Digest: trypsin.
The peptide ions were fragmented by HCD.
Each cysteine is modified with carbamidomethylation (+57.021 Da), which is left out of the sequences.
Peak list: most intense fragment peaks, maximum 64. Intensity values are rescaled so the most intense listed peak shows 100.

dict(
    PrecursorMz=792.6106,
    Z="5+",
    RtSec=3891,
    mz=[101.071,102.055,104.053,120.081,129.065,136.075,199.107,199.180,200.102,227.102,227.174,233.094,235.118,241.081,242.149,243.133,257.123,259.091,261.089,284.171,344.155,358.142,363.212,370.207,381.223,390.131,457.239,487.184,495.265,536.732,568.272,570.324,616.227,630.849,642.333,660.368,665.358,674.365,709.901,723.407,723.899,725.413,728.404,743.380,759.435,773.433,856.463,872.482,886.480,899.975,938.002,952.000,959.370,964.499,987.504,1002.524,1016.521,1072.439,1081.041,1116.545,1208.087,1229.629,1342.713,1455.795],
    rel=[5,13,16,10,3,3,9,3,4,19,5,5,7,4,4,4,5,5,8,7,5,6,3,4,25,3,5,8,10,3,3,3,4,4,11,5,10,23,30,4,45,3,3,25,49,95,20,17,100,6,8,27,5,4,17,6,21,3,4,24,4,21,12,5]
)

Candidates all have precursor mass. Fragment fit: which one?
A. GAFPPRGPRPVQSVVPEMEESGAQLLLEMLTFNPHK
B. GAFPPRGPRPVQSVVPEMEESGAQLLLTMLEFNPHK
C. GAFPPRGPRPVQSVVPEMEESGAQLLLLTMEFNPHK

GAFPPRGPRPVQSVVPEMEESGAQLLLEMLTFNPHK, option A. Per candidate, the matched b and y ions number 23 for A, 21 for B and 21 for C.

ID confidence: 99%
Labelled peaks:
* 886.480 = b17^2
* 773.433 = b15^2
* 723.899 = b14^2
* 952.000 = b18^2
* 381.223 = y3
* 743.380 = y6
* 1116.545 = y9
* 674.365 = b13^2
* 1016.521 = b19^2
* 1229.629 = y10
* 856.463 = y7
* 227.102 = int PE
* 987.504 = y8
* 104.053 = immonium M
* 102.055 = immonium E
* 1342.713 = y11
* 642.333 = y5
* 120.081 = immonium F
* 495.265 = y4
* 199.107 = int PE-CO
* 261.089 = int EM
* 487.184 = int PEME
* 235.118 = int PH
* 284.171 = y2
* 358.142 = int PEM
* 899.975 = y16^2
* 101.071 = a2
* 257.123 = int GAQ
* 259.091 = int EE
* 1455.795 = y12
* 344.155 = int SGAQ
* 227.174 = int LL
* 233.094 = int EM-CO
* 616.227 = int PEMEE
* 630.849 = b12^2
* 1081.041 = b20^2
* 200.102 = int AQ
* 370.207 = int GAQL
* 241.081 = int EE-H2O
* 243.133 = int LE
* 242.149 = int QL
* 964.499 = y17^2
* 390.131 = int EME
* 363.212 = y3-H2O
* 728.404 = y12^2
* 129.065 = b2
* 199.180 = int LL-CO